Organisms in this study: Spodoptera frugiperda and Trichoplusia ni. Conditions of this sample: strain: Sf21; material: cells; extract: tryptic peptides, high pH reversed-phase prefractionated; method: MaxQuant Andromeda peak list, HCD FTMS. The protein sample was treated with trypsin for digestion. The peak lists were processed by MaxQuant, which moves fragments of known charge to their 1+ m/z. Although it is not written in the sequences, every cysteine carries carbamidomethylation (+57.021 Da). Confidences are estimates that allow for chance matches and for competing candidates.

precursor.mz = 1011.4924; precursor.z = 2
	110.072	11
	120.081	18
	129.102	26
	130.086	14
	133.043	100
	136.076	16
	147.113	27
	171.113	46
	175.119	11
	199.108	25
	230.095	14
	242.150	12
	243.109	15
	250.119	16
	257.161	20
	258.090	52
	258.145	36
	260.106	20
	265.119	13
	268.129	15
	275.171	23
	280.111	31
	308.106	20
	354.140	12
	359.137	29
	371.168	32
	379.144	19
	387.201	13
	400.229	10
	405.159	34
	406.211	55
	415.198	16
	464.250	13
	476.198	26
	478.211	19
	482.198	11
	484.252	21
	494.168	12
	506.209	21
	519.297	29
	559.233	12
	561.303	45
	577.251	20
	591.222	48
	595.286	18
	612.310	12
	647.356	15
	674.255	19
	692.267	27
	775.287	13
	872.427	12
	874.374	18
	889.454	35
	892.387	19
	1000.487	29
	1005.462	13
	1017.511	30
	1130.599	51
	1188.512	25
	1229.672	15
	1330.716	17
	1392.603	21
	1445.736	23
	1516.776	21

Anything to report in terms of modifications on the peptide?
None.

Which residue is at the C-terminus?
Lysine, K.

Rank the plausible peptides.
#1 TPCFADTVLQNQQIMQK: firm

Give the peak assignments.
120.081 = immonium F, 129.102 = y1-H2O, 130.086 = y1-NH3, 133.043 = immonium C(cam), 147.113 = y1, 171.113 = a2, 199.108 = b2, 230.095 = int PC-CO, 242.150 = int LQ, 243.109 = int QN, 257.161 = y2-H2O, 258.090 = int PC, 258.145 = y2-NH3, 260.106 = int MQ, 275.171 = y2, 280.111 = int CF-CO, 308.106 = int CF, 359.137 = b3, 371.168 = int QNQ, 379.144 = int CFA, 405.159 = int PCF, 406.211 = y3, 476.198 = int PCFA, 478.211 = a4, 484.252 = int LQNQ, 494.168 = int CFAD, 506.209 = b4, 519.297 = y4, 559.233 = b5-H2O, 577.251 = b5, 591.222 = int PCFAD, 647.356 = y5, 674.255 = b6-H2O, 692.267 = b6, 872.427 = y7-NH3, 874.374 = b8-H2O, 889.454 = y7, 892.387 = b8, 1000.487 = y8-NH3, 1005.462 = b9, 1017.511 = y8, 1130.599 = y9, 1229.672 = y10, 1330.716 = y11, 1445.736 = y12, 1516.776 = y13

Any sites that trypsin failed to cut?
None were missed.

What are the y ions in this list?
y1, y2, y3, y4, y5, y7, y8, y9, y10, y11, y12 and y13.

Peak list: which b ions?
b2, b3, b4, b5, b6, b8 and b9.

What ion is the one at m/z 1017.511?
Identity of m/z 1017.511: y8 - the last 8 residues (QNQQIMQK), charge 1+.